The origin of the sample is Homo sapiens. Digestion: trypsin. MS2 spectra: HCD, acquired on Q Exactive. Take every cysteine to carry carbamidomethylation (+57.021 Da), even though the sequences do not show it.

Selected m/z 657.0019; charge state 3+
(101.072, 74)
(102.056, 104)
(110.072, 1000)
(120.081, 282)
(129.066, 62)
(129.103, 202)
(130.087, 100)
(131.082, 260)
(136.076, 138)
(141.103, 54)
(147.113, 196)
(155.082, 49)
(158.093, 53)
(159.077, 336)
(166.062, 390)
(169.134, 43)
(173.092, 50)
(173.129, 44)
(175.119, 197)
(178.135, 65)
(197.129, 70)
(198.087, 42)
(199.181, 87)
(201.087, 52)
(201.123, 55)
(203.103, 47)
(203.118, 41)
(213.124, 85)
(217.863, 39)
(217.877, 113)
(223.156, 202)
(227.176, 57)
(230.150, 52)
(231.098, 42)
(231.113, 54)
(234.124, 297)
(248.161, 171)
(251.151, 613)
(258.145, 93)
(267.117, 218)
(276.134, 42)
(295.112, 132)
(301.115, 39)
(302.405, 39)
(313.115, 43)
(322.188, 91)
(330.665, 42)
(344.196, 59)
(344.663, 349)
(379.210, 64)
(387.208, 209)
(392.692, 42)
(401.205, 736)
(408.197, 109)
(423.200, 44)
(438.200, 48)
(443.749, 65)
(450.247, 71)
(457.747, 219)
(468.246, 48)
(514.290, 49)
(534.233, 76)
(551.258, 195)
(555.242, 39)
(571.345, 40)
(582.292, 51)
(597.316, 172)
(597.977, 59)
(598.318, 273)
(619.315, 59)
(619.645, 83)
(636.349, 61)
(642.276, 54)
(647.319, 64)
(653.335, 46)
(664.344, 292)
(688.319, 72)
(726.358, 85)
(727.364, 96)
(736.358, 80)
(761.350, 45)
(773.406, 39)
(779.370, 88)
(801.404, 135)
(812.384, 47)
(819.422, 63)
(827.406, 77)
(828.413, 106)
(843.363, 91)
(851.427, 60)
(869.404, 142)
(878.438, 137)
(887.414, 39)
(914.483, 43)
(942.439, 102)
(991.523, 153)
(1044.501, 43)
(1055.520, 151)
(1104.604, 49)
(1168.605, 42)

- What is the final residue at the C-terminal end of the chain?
  K = lysine.

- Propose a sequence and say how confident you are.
  IHQDGIHILVNM[Oxidation]NGYTK
Confidence: 99%

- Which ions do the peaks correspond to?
  immonium H (110.072); b7²⁺ (401.205); b2 (251.151); b6 (664.344); b8²⁺ (457.747); a2 (223.156); y1-H2O (129.103); y1 (147.113); b5 (551.258); y2 (248.161); y9-CH4SO (991.523); y9 (1055.520); immonium Y (136.076); y8-CH4SO (878.438); b7 (801.404); y8 (942.439); y1-NH3 (130.087); y7 (843.363); y7-CH4SO (779.370); int(IL-CO) (199.181); y16³⁺ isotope (619.645); b5-NH3 (534.233); immonium Q (101.072); b6-NH3 (647.319); b3 (379.210); a6 (636.349); y15-NH3²⁺ (851.427); y16³⁺ (619.315); int(IL) (227.176); y2-H2O (230.150); y5 (582.292); b9²⁺ (514.290); y10-CH4SO (1104.604); y4 (468.246); y11²⁺ (653.335); int(DGIH) (423.200); b8 (914.483); b7-NH3²⁺ (392.692); b5²⁺ (276.134); y10 (1168.605); a7 (773.406); int(QDG) (301.115)